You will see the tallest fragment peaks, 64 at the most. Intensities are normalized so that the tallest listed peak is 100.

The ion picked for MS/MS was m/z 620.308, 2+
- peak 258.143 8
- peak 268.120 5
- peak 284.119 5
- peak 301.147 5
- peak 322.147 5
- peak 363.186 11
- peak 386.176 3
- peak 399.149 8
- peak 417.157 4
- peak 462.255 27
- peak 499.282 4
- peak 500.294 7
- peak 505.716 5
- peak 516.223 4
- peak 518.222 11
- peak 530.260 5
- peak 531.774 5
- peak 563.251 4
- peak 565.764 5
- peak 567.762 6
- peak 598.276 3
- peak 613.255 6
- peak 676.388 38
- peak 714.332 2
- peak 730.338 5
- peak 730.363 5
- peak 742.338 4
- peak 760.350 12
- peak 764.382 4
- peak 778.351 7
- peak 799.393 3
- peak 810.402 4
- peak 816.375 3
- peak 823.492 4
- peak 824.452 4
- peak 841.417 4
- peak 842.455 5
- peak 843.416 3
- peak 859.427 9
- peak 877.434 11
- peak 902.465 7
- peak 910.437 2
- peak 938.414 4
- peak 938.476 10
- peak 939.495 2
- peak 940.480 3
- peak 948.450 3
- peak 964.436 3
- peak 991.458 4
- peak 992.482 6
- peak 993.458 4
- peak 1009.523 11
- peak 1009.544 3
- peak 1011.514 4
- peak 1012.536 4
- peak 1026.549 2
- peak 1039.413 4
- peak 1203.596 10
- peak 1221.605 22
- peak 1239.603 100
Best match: ETADFK[hydroxyisobutyryl]VDTK
Certainty: probable
Elemental formula: C54H86N12O21
Intensity explained: 54%
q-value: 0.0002
Protein match: Filamin-B (Flnb, Q80X90)
Order not fixed by the main ion series: E1-T2, D8-K10
Ion assignments:
- p, 1239.603
- y5, 676.388
- y4, 462.255
- b6-18, 760.350
- b7, 877.434
- y8, 1009.523
- y3, 363.186
- y7, 938.476
- b7-18, 859.427
- b4-18, 399.149
- b6, 778.351
- y8-17, 992.482
- b3-18, 284.119
- b4, 417.157

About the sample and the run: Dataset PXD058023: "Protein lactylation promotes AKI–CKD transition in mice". The sample was sourced from Mus musculus. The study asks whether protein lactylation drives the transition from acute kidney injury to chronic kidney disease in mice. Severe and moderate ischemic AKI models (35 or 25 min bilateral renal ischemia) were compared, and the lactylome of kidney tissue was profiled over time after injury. The proteins had been digested by trypsin. Acquisition was done on timsTOF Pro. Processing: isotope clusters collapsed and converted to charge 1; other peaks left as measured.